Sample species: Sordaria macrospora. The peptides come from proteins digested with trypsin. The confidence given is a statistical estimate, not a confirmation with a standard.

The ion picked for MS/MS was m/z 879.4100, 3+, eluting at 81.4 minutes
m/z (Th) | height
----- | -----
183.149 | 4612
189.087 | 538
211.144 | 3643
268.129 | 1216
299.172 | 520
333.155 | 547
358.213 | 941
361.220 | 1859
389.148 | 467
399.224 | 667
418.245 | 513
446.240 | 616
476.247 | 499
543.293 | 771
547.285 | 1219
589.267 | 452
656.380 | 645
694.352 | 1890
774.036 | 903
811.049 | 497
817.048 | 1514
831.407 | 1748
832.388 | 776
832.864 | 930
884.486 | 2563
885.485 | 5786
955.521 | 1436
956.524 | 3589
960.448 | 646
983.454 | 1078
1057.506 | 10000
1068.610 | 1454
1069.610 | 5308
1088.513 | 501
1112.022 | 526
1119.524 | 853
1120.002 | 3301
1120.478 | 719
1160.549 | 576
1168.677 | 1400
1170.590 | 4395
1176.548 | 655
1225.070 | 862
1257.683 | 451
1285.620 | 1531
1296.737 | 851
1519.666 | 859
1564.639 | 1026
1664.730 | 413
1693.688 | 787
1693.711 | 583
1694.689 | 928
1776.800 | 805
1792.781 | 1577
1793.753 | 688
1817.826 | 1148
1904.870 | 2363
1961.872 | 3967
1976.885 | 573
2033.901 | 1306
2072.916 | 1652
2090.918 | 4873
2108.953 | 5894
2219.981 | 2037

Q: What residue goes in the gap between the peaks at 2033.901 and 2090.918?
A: Measured gap 57.017 versus residue mass 57.021: a match to glycine (G).

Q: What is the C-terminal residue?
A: Arginine (R)

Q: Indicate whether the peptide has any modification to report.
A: Yes (glutathionylation on C11).

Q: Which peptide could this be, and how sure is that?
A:
- STPLFGGAIVC[Glutathione]DLPEHFADVSR (high, 90%)

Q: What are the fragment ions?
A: b2 at 189.09 | b3-H2O at 268.13 | int. GGAI at 299.17 | int. FGGA at 333.16 | int. PLF at 358.21 | y3 at 361.22 | b4 at 399.22 | y4 at 476.25 | int. PLFGGA at 543.29 | y5 at 547.29 | y6 at 694.35 | y7 at 831.41 | y8 at 960.45 | y9 at 1057.51 | y10 at 1170.59 | y11 at 1285.62 | y12 at 1693.69 | y12 M+1 at 1694.69 | y13 at 1792.78 | y15 at 1976.89 | y16 at 2033.90 | y17-H2O at 2072.92 | y17 at 2090.92 | y18-H2O at 2219.98

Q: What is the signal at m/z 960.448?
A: For m/z 960.448, the assignment is y8: the last 8 residues (EHFADVSR), charge 1+.

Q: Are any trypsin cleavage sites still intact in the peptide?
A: No site was missed.